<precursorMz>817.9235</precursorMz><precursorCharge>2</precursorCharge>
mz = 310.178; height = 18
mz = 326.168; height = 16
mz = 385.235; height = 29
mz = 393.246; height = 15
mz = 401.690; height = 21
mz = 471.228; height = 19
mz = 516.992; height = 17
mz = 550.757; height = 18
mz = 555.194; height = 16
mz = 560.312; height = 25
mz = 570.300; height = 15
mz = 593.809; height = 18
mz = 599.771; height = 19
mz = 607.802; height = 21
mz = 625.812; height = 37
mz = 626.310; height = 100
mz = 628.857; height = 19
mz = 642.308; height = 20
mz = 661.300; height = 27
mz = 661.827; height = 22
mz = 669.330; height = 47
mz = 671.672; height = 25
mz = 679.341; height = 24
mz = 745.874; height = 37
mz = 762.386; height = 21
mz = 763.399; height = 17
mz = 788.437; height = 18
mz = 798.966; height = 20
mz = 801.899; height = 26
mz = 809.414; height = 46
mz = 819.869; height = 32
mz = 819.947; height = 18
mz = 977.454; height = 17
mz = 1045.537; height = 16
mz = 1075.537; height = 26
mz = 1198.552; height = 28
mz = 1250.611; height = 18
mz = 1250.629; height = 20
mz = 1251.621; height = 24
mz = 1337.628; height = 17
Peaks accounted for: 669.33: y11^2, 809.41: p-NH3^2, 625.81: y10^2, 385.24: b4, 1075.54: b10, 560.31: y4, 1250.63: y10, 788.44: y6, 310.18: y2, 1337.63: y11
Shortlist:
* IALSPNNHEVHIYK, tentative

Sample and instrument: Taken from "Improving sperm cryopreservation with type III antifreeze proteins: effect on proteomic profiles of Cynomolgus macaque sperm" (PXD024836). Experimental condition: organism: Macaca fascicularis; material: sperm. Proteins were proteolysed with trypsin. The mass spectrometer was timsTOF Pro.